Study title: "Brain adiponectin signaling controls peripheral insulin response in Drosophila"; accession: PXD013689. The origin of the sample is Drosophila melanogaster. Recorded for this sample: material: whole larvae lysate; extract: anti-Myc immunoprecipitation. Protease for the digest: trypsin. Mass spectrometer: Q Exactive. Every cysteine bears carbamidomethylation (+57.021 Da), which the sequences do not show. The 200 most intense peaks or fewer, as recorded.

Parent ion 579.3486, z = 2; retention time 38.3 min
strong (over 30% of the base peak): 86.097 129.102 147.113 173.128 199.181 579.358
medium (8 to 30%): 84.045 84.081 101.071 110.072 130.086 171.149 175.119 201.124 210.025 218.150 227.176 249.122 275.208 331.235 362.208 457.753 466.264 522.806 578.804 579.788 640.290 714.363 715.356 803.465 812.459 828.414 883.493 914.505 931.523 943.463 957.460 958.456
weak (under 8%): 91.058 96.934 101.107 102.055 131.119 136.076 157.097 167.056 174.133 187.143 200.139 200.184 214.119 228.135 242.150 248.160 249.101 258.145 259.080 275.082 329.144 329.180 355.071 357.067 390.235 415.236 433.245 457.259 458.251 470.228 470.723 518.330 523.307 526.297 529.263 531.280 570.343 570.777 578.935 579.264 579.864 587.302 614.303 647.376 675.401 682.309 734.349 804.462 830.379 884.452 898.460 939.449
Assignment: LLQGVEKDKK
Match confidence: confident
Other possibilities: none found
Mods: none | Molecular formula: C51H92N14O16 | Precursor mass error: +0.9 ppm | Backbone bonds with an ion: 8 of 9 | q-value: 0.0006 | Neutral mass: 1156.683 Da | Order not shown by the fragments: G4-V5
Assignments: Imm-E-H2O (84.045); Imm-K-NH3 (84.081); Imm-L/I (86.097); Imm-Q (101.071); Imm-K (101.107); Imm-E (102.055); y1-H2O (129.102); y1-NH3 (130.086); y1 (147.113); a2 (199.181); a2 iso1 (200.184); b2 (227.176); y2 (275.208); y3 (390.235); b8-H2O^2+ (433.245); y8-H2O^2+ (457.259); y8-NH3^2+ (457.753); y8-NH3^2+ iso1 (458.251); y8^2+ (466.264); y4 (518.330); y9^2+ (522.806); y9^2+ iso1 (523.307); precursor-H2O^2+ (570.343); y5 (647.376); y7 (803.465); y7 iso1 (804.462); b8 (883.493); y8 (931.523)